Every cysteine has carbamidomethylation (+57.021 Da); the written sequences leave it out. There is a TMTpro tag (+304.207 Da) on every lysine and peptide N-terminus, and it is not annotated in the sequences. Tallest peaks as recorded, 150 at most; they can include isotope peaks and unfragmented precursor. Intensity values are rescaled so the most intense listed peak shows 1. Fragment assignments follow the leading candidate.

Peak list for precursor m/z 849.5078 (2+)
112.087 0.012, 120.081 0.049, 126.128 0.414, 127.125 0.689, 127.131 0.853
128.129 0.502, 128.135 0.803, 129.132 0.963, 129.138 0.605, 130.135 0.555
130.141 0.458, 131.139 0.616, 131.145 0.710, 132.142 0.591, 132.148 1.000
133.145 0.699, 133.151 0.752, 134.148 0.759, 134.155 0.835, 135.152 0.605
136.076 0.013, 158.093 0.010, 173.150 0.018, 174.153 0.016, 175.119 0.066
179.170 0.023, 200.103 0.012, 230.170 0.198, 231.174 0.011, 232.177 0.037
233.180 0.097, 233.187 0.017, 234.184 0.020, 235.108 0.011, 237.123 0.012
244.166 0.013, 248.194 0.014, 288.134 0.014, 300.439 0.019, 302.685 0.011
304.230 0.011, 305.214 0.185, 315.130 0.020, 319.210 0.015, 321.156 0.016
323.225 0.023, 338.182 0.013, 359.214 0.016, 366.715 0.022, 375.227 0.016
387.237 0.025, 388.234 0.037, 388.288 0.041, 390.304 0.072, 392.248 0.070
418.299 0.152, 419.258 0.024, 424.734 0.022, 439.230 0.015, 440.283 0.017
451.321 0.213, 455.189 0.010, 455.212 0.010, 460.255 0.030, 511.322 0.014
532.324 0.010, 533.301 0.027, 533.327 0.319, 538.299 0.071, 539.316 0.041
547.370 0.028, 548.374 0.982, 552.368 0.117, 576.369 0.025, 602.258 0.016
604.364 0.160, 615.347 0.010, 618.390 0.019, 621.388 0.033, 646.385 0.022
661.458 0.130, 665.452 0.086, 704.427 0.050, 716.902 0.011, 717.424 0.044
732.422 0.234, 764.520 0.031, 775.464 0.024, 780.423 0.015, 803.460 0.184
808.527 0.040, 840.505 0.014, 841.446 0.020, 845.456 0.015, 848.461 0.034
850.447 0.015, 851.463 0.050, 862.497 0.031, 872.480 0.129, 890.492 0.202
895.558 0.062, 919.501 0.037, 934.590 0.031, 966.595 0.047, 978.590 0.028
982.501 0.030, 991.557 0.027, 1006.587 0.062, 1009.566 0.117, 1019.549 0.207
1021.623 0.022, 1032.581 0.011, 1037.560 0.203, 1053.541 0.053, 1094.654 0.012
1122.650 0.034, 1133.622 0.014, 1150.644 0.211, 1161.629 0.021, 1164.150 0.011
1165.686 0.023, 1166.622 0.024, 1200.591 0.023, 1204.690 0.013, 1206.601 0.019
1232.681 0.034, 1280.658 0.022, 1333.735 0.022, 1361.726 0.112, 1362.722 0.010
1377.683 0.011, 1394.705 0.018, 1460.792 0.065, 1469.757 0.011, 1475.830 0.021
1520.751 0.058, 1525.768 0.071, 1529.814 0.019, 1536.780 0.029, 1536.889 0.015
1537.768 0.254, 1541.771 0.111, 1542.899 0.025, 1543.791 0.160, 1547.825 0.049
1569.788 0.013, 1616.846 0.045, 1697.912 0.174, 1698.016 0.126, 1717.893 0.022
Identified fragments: 451.321 y(1), 548.374 y(2), 661.458 y(3), 808.527 y(4), 895.558 y(5), 966.595 y(6), 1094.654 y(7), 1165.686 y(8), 418.299 b(1), 533.327 b(2), 604.364 b(3), 732.422 b(4), 803.460 b(5), 890.492 b(6), 1037.560 b(7), 1150.644 b(8), 539.316 y(7)-NH3(2+), 872.480 b(6)-H2O, 1019.549 b(7)-H2O, 1133.622 b(8)-NH3, 390.304 a(1), 576.369 a(3), 704.427 a(4), 775.464 a(5), 862.497 a(6), 1009.566 a(7), 1122.650 a(8), 840.505 parent-H2O(2+), 1698.016 parent, 200.103 internal-AQ, 235.108 internal-SF, 315.130 internal-DAQ, 120.081 immonium F, 305.214 intact tag, 126.128 reporter, 127.125 reporter, 127.131 reporter, 128.129 reporter, 128.135 reporter, 129.132 reporter, 129.138 reporter, 130.135 reporter, 130.141 reporter, 131.139 reporter, 131.145 reporter, 132.142 reporter, 132.148 reporter, 133.145 reporter, 133.151 reporter, 134.148 reporter, 134.155 reporter, 135.152 reporter
Interpretation: LDAQASFLPK
How sure: 99%
Lower-ranked matches: none
Chemical formula: C66[13C]14H130N14[15N]4O21; Error: +0.1 ppm; Intensity explained: 83%; Cleavages seen: 9 of 9; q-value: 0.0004; Source protein: Inter-alpha-trypsin inhibitor heavy chain H1 (ITIH1, P19827); Protein positions: 205-214; Organism: Homo sapiens

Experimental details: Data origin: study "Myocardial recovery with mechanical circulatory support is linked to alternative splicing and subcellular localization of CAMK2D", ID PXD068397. The sample was sourced from Homo sapiens. The peptides come from proteins digested with trypsin. The measurements were made on Q Exactive HF-X. Charge deconvolution was applied to those fragments whose charge was readable.